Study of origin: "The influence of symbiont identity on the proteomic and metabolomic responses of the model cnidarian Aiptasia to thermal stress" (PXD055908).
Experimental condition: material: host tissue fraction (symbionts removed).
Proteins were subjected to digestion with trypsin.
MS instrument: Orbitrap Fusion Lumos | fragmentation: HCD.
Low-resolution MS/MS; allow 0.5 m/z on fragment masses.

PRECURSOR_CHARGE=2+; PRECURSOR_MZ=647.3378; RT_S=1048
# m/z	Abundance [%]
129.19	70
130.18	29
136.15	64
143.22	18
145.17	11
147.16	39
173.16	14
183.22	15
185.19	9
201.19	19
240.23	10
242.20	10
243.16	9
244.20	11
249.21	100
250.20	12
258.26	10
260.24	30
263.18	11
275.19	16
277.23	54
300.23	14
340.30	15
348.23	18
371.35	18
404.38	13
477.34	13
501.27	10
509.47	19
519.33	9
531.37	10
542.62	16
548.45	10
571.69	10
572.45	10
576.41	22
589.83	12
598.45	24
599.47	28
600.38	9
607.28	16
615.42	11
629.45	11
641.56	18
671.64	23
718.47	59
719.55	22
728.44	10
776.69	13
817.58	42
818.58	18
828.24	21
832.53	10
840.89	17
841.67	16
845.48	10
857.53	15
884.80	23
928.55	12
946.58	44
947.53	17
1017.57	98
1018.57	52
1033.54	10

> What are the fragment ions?
ion	m/z
y1 +K	147.16
y2 +K	275.19
y3 +E	404.38
y4 +D	519.33
y7 +AAG	718.47
y8 +V	817.58
y9 +E	946.58
y10 +A	1017.57
y10++	509.47
b2 +YL	277.23
b3 +A	348.23
b4 +E	477.34
y1-H2O	129.19
y2-NH3	258.26
y9-H2O	928.55
a2	249.21
a5	548.45
y5 or b5	576.41
b6-H2O or y6-H2O	629.45
y7 13C	719.55
y8 13C	818.58
y9 13C	947.53
y10 13C	1018.57

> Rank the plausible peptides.
YLAEVAAGDEKK, very strong

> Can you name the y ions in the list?
y1, y2, y3, y4, y7, y8, y9 and y10.

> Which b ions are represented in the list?
b2, b3 and b4.